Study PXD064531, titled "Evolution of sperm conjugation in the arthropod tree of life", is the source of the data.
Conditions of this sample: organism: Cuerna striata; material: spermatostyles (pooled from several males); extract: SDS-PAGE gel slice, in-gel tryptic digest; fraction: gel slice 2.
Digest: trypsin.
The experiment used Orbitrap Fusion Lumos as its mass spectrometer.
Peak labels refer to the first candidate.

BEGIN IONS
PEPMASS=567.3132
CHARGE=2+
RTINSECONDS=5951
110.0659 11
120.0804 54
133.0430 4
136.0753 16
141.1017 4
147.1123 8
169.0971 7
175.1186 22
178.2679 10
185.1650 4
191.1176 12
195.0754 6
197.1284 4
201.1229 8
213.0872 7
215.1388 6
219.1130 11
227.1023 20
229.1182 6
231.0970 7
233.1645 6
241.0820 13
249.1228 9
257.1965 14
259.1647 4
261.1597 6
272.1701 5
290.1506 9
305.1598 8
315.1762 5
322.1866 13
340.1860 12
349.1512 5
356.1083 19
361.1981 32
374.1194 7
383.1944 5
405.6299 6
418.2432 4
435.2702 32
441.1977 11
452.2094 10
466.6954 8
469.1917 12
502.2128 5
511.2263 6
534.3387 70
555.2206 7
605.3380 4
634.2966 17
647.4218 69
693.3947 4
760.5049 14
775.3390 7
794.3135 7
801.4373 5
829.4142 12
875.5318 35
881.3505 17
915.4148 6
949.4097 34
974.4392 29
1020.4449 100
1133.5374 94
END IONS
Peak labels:
m/z 120.0804: imm F
m/z 175.1186: y1
m/z 231.0970: a2
m/z 241.0820: b2-H2O
m/z 305.1598: y2-NH3
m/z 322.1866: y2
m/z 356.1083: b3-H2O
m/z 374.1194: b3
m/z 418.2432: y3-NH3
m/z 435.2702: y3
m/z 469.1917: b4-H2O
m/z 534.3387: y4
m/z 647.4218: y5
m/z 760.5049: y6
m/z 875.5318: y7
Ranked matches:
1) EEDLLVIFR: very high
PTMs: none | Formula: C52H84N12O16 | Precursor error: -0.9 ppm | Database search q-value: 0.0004 | Order taken from the database: none